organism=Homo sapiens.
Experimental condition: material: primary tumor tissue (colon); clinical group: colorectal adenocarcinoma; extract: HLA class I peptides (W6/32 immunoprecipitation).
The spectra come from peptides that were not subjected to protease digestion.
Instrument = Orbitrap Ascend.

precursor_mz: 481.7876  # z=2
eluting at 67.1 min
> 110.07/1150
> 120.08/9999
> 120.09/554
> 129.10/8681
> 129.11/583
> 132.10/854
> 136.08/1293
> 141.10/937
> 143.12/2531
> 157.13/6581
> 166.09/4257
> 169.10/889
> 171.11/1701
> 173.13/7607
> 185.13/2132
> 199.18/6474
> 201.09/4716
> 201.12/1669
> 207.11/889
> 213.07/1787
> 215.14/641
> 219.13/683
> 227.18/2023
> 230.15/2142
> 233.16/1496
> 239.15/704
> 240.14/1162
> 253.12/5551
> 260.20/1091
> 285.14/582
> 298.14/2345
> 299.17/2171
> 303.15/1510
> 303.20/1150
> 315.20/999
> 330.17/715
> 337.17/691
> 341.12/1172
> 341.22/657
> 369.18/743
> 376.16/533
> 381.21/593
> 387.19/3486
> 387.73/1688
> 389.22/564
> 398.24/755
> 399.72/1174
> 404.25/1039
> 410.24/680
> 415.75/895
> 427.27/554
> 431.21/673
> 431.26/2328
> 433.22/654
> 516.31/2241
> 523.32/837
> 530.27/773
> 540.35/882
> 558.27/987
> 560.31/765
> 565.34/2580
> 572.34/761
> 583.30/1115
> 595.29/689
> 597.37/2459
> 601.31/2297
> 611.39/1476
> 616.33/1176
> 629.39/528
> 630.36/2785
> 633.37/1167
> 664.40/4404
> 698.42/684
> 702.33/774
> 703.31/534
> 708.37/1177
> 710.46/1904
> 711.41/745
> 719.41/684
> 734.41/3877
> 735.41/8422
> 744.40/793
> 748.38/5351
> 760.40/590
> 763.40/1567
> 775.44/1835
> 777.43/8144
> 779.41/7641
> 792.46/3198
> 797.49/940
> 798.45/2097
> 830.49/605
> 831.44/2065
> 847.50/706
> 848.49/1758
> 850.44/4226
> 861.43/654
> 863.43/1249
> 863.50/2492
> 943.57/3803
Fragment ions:
120.08,immonium F
143.12,a2
166.09,y1
171.11,b2
253.12,y2
299.17,b3
387.73,y7-H2O++
398.24,b4
427.27,AQVK internal
565.34,y5
597.37,b6
664.40,y6
710.46,b7
775.44,y7-NH3
792.46,y7
797.49,b8
863.50,y8
Possible peptides:
  VAQVKAISF: 0.99
Mods: none
Theoretical neutral mass: 961.5597 Da
Intensity explained: 24%
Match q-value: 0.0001
Protein match: Sugar phosphate exchanger 3 (SLC37A3, Q8NCC5)
Position in protein: 275-283
Protein's organism: Homo sapiens
Neutral mass: 961.561 Da